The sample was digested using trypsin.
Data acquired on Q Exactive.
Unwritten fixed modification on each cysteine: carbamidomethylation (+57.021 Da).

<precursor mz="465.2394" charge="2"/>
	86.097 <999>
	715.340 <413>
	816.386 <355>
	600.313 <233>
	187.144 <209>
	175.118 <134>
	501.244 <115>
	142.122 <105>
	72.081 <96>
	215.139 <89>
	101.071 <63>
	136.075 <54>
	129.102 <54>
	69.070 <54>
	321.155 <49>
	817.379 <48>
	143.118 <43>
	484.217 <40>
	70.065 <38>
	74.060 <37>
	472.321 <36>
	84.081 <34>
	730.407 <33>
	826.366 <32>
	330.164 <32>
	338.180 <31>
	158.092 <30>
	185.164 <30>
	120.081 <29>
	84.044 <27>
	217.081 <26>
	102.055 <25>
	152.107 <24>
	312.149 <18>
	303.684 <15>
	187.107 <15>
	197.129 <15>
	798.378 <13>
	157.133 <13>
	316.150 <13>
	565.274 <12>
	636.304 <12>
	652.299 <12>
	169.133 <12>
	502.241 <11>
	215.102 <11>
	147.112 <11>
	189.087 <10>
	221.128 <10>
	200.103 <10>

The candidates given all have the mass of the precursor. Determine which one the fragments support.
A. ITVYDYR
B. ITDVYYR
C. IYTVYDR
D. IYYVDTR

B.

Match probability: 0.99
Marked peaks:
175.118: y1
338.180: y2
501.244: y3
600.313: y4
715.340: y5
816.386: y6
215.139: b2
330.164: b3
158.092: y1-17
321.155: y2-17
484.217: y3-17
798.378: y6-18
197.129: b2-18
187.144: a2
187.107: int. DV-28
189.087: int. TD-28
215.102: int. DV
217.081: int. TD
316.150: int. TDV
72.081: imm. V
74.060: imm. T
86.097: imm. L/I
136.075: imm. Y